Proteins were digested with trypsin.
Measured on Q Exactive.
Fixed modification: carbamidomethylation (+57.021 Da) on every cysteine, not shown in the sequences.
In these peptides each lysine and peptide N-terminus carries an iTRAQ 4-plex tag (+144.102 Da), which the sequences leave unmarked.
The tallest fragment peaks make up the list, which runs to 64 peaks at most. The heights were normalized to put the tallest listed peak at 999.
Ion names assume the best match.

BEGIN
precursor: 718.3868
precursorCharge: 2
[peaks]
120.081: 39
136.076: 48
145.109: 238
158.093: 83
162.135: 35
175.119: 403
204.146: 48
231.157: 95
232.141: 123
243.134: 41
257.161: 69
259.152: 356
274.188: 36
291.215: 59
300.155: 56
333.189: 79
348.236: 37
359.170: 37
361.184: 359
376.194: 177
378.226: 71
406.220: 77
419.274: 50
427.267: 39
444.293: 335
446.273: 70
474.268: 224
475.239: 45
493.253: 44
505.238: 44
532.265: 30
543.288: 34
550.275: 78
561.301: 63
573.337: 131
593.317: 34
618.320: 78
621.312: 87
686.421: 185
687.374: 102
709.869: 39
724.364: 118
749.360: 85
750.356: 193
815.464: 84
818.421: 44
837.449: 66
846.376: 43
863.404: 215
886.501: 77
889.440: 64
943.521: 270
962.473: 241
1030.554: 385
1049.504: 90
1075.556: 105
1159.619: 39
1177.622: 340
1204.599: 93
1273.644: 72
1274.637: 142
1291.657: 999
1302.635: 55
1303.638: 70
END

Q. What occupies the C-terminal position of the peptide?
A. Arginine, R.

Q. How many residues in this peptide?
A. Number of residues: 12.

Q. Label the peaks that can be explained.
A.
  175.119 y1 +R
  274.188 y2 +V
  444.293 y4 +GL
  573.337 y5 +E
  686.421 y6 +L
  815.464 y7 +E
  886.501 y8 +A
  943.521 y9 +G
  1030.554 y10 +S
  1177.622 y11 +F
  259.152 b1 +N
  406.220 b2 +F
  493.253 b3 +S
  550.275 b4 +G
  621.312 b5 +A
  750.356 b6 +E
  1049.504 b9 +LEG
  158.093 y1-NH3
  257.161 y2-NH3
  427.267 y4-NH3
  1159.619 y11-H2O
  475.239 b3-H2O
  532.265 b4-H2O
  231.157 a1
  378.226 a2
  593.317 a5
  709.869 p-NH3++
  243.134 internal EL
  300.155 internal LEG
  120.081 imm. F
  145.109 tag ion

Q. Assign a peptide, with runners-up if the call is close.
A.
1. NFSGAELEGLVR - secure

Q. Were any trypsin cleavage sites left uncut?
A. None were missed.

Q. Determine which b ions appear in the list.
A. b1, b2, b3, b4, b5, b6 and b9.